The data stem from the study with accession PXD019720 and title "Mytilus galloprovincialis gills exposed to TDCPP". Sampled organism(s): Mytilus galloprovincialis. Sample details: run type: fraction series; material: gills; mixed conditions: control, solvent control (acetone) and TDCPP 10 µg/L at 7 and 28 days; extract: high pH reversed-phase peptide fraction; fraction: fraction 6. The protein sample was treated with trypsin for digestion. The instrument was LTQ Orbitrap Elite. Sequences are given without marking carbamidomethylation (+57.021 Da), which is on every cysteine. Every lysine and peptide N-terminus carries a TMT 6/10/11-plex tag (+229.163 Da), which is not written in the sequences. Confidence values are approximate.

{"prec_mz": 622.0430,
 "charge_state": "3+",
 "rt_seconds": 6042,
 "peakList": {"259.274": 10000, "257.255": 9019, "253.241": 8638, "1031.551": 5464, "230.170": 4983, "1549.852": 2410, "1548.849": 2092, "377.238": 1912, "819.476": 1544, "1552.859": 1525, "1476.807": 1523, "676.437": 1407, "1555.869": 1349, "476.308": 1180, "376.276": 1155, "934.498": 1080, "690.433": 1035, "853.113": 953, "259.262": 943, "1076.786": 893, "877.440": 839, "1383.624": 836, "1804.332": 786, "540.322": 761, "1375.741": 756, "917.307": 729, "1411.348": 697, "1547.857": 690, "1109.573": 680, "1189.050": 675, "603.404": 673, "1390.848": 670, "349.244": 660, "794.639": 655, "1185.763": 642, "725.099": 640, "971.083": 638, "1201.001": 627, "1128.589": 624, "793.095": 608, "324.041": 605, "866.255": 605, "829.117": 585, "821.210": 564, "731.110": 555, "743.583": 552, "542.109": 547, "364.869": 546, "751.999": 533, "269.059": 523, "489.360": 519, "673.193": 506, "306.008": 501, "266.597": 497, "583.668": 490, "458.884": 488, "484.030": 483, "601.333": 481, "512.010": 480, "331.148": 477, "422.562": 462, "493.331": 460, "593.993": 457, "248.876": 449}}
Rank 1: FVKPDESNIK (prob. 0.99)
Modified residues: only the fixed ones; Theoretical neutral mass: 1863.1074 Da; Precursor error: -0.1 ppm; Matched intensity: 25%; Bonds covered: 9 of 9; Species: Mytilus galloprovincialis; Measured neutral mass: 1863.107 Da; Stretches of unproven order: none
Peak annotations: 1031.551 -> y7 | 230.170 -> intact tag | 377.238 -> b1 | 819.476 -> y5 | 476.308 -> b2 | 376.276 -> y1 | 934.498 -> y6 | 690.433 -> y4 | 1375.741 -> b8 | 603.404 -> y3 | 349.244 -> a1 | 489.360 -> y2